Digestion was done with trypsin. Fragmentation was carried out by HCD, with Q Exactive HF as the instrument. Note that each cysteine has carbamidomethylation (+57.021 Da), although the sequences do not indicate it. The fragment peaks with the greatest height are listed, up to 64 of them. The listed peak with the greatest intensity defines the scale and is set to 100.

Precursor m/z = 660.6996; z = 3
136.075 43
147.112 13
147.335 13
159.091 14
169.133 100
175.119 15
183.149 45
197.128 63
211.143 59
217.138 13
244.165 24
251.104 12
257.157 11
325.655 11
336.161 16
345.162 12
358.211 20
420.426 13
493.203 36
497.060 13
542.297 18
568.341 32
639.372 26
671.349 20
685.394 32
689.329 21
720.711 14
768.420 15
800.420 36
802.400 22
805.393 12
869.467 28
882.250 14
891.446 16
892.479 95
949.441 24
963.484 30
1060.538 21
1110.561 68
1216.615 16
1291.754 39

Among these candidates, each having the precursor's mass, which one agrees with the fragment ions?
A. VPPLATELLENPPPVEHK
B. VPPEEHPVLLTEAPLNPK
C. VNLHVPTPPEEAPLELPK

The answer is B.

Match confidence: high
Ion assignments: 169.133 [a2], 892.479 [y16 2+], 197.128 [b2], 211.143 [internal PL], 183.149 [internal PL-CO], 1291.754 [y12], 493.203 [internal PEEH], 568.341 [y5], 869.467 [y8], 639.372 [y6], 244.165 [y2], 689.329 [b6], 671.349 [b12 2+], 358.211 [y3], 336.161 [b6-H2O 2+], 768.420 [y7], 147.112 [y1], 345.162 [b6 2+]